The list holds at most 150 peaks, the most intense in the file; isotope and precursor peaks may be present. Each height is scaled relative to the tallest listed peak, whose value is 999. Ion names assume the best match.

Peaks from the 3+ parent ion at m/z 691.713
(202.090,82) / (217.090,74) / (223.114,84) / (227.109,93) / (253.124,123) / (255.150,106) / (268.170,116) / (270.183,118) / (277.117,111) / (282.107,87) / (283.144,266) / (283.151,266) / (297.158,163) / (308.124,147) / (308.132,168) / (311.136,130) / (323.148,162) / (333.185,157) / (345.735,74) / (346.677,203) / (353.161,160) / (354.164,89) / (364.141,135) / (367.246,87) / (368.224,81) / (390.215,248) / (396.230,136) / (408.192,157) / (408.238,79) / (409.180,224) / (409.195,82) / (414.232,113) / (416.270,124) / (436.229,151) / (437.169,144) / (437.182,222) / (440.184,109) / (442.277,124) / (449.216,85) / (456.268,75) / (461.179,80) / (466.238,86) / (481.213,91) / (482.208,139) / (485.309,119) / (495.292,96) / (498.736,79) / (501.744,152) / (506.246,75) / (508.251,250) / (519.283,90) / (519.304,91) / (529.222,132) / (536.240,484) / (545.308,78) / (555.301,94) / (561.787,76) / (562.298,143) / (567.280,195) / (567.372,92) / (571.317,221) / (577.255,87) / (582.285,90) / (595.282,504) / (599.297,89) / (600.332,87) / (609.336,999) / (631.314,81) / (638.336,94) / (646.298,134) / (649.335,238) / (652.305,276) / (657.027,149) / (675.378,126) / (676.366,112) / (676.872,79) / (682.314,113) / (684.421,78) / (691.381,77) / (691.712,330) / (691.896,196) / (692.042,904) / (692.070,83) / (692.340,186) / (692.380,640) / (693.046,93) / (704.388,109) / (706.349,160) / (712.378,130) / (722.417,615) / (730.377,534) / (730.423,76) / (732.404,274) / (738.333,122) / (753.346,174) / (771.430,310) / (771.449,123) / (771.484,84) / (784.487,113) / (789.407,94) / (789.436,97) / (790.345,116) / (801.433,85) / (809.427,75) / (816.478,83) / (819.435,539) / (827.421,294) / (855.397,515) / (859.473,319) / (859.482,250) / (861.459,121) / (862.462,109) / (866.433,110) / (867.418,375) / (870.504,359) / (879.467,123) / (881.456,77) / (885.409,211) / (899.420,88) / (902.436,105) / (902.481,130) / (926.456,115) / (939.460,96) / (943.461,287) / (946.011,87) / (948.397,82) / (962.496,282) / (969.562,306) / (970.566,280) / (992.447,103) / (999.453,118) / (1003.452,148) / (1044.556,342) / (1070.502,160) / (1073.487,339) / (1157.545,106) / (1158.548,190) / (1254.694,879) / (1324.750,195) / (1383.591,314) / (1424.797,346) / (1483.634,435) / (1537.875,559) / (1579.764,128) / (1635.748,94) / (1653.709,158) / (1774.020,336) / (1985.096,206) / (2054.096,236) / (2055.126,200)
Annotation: y3 +S[Formyl]AK (333.185); y5 +YL (609.336); y6 +I (722.417); y7 +H (859.473); y9 +GQ (1044.556); y11 +PI (1254.694); y13 +GL (1424.797); y14 +L (1537.875); y16 +HV (1774.020); b4 (437.182); b5 +V (536.240); b6 +L (649.335); b7 +G (706.349); b8 +L (819.435); b13^2+ (676.366); y12-H2O^2+ (675.378); y13-NH3^2+ (704.388); b3-H2O (282.107); b6-H2O (631.314); b8-H2O (801.433); p^3+ (691.712); int. GLP (268.170); int. VLG (270.183); int. GQH (323.148); int. PIGQ (396.230); int. PDHV (449.216); int. PDHVL (562.298); b13^2+ 13C (676.872)
Rank 1: SPDHVLGLPIGQHIYLS[Formyl]AK
Confidence: good
Modifications: formylation on S17 | Molecular formula: C95H149N25O27 | Calculated monoisotopic mass: 2072.1055 Da | Intensity explained: 28% | Cleavages seen: 11 of 18 | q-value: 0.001 | Measured neutral mass: 2072.117 Da

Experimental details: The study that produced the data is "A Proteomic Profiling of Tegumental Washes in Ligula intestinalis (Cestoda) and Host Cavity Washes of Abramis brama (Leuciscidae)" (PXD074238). Conditions of this sample: extract: PBS wash with protease inhibitors. The peptides result from digestion with trypsin. Instrument: timsTOF Pro.